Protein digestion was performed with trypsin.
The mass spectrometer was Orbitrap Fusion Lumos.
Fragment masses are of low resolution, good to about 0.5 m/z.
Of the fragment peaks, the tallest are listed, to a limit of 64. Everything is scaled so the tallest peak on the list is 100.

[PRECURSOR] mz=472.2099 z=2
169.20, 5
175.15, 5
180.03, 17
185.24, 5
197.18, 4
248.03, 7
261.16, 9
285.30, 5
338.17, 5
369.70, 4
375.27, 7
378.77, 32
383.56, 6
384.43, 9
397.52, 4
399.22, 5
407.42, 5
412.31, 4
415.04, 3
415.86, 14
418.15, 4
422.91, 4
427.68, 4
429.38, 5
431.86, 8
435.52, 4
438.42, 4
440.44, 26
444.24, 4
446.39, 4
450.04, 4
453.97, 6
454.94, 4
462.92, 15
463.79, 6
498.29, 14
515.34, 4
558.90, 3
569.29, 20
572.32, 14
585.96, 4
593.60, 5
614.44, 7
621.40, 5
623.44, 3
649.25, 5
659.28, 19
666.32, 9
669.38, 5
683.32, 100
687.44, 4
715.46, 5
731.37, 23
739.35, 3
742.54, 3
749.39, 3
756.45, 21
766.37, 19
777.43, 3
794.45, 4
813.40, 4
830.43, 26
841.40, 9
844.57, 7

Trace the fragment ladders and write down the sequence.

Charge 2+ and m/z 472.2099 put the neutral mass of the precursor at 942.405 Da.

y ions in order from the C-terminus, measured from water plus a proton (19.018):
y1 175.15: +156.13 = R
y2 338.17: +163.02 = Y
y3 498.29: +160.12 = C(+57.02)
y4 569.29: +71.00 = A
y5 683.32: +114.03 = N
y6 830.43: +147.11 = a gap consistent with F, or M(+15.99)
Last y -> MH+ (whole peptide): 112.98 = L/I

b ladder, read from the N-terminal end, beginning with a proton (1.007):
b2 261.16: +260.15 = possibly E + M, or F + L/I, or L/I + M(+15.99), or P + Y (order not shown)
b3 375.27: +114.11 = N
b4 446.39: +71.12 = A
MH+ - H2O - last b ion: 479.01 = a gap that this step does not resolve

Sequence with mass gaps: L(147.11 Da)NAC[Carbamidomethyl]YR. L stands for leucine or isoleucine, which have the same mass.

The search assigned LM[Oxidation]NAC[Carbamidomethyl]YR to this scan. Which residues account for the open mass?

- M[Oxidation]: calculated 147.035, observed 147.11
The peptide's calculated mass is 942.405 Da.

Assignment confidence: 0.99
Ion assignments: {"175.15": "y1", "261.16": "b2", "338.17": "y2", "375.27": "b3", "415.86": "y6++", "446.39": "b4", "498.29": "y3", "569.29": "y4", "666.32": "y5-NH3", "683.32": "y5", "813.40": "y6-NH3", "830.43": "y6"}